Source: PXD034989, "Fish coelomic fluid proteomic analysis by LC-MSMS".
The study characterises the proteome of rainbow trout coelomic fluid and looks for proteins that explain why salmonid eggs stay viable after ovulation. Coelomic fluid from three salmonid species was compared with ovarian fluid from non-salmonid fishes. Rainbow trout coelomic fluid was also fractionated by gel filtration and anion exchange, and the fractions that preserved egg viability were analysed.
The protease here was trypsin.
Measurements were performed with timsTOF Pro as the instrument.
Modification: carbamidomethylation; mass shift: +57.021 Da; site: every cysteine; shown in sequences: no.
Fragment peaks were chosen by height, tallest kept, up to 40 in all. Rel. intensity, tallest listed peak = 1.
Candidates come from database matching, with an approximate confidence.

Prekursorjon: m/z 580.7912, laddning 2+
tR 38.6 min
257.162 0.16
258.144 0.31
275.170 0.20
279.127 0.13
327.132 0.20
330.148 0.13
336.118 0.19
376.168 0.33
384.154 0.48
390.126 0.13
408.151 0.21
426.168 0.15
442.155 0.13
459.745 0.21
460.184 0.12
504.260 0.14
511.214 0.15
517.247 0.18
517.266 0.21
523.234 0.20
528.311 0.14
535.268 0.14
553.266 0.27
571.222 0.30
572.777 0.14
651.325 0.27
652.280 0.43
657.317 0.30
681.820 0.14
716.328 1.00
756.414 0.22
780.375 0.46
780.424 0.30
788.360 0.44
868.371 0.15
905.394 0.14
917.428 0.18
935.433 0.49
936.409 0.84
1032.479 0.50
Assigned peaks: y5+ = 657.317; y6+ +M = 788.360; y7+ +F = 935.433; y8+ +P = 1032.479; b4+ = 504.260; b5+ +F = 651.325; b6+ +E = 780.375; y7-H2O+ = 917.428; internal PFM = 376.168; internal FEYA = 511.214; internal PFMF = 523.234; internal MFEY = 571.222; internal PFMFE = 652.280
Sequence: KPFMFEYAK, probability 0.99
PTMs: none
Calculated monoisotopic mass: 1159.5736 Da
Precursor error: -5.0 ppm
Matched intensity: 39%
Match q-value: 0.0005
Precursor neutral mass: 1159.568 Da
Order not shown by the fragments: Y7-K9